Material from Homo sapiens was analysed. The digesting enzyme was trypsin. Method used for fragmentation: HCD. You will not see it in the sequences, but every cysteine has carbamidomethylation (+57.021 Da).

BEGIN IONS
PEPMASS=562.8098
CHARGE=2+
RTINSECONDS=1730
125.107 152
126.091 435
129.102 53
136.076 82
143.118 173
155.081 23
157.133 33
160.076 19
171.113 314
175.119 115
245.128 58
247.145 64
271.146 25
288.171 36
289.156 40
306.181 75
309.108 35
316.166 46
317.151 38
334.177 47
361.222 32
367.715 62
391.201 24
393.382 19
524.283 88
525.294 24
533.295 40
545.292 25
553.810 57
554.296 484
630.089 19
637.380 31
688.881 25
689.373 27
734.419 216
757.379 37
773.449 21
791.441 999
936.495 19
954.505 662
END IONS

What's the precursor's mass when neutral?
1123.605 Da [(m/z − 1.00728) × 2].

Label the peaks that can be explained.
* 791.441 = y7
* 954.505 = y8
* 554.296 = p-17^2
* 171.113 = b1
* 734.419 = y6
* 143.118 = a1
* 175.119 = y1
* 524.283 = y4
* 136.076 = immonium Y
* 306.181 = a2
* 367.715 = y6^2
* 553.810 = p-18^2
* 334.177 = b2
* 316.166 = b2-18
* 317.151 = b2-17
* 361.222 = y3
* 391.201 = b3
* 155.081 = internal GP
* 936.495 = y8-18

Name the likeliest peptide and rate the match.
[+42.0106]-KYGPIYSVR
Probability: 0.99

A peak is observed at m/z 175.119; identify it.
That peak, m/z 175.119, is y1: the last residue (R), charge 1+.

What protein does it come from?
Steroid 17-alpha-hydroxylase/17,20 lyase (CYP17A1, P05093), residues 59 to 67.